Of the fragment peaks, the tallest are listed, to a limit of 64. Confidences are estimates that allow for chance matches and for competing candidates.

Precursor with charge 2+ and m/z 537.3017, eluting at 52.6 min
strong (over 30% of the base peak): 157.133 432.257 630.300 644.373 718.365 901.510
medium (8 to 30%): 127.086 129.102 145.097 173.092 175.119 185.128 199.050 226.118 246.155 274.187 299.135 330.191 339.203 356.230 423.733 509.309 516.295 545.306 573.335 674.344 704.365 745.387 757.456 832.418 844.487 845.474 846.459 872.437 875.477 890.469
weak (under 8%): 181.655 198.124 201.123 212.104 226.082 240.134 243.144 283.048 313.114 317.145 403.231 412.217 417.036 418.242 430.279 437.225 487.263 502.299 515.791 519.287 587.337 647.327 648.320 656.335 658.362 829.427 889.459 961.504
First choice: ATGSIAAVEVR
Confidence: confident, 99%
Competing matches: none in contention
Modified residues: none; Monoisotopic mass: 1072.5877 Da; Error: +1.1 ppm; Cleavages seen: 9 of 10; Taxon: Mycobacterium tuberculosis; Residues the ladder does not order: A1-T2
Fragment assignments: 145.097 [a2]; 173.092 [b2]; 175.119 [y1]; 212.104 [b3-H2O]; 274.187 [y2]; 299.135 [b4-H2O]; 317.145 [b4]; 403.231 [y3]; 412.217 [b5-H2O]; 502.299 [y4]; 573.335 [y5]; 644.373 [y6]; 757.456 [y7]; 844.487 [y8]; 901.510 [y9]

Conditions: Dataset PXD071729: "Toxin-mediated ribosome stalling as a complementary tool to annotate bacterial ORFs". The sample comes from Mycobacterium tuberculosis H37Rv. The proteins had been digested by trypsin. Measured on Orbitrap Eclipse.